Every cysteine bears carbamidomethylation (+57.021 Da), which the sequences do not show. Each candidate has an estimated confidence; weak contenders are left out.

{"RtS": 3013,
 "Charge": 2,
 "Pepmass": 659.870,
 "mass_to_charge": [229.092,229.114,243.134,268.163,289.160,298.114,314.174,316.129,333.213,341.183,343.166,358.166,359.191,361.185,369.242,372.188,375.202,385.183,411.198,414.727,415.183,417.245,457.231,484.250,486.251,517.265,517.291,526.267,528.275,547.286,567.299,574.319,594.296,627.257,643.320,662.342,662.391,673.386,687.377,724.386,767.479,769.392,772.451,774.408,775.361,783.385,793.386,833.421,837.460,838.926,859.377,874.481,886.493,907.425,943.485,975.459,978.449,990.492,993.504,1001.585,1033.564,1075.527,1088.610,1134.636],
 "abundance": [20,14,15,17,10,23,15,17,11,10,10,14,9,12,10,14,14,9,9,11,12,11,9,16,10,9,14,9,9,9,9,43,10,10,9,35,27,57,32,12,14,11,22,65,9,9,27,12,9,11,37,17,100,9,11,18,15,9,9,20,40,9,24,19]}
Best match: ATLFNVVGEQLK (99%)
Modified residues: none
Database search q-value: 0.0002
Observed mass: 1317.725 Da
Residues whose order the peaks leave open: A1-L3, E9-K12
Interpreted peaks:
y8	886.493
y6	673.386
y5	574.319
y9	1033.564
y7	772.451
b3-H2O	268.163
int. LFN	375.202
y4	517.291
int. FNV	361.185
b5	547.286

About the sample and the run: The sample material stems from Arabidopsis thaliana. Experimental condition: extract: IgG bead affinity purification, in-gel tryptic digest. For digestion, trypsin was used. Data acquired on maXis.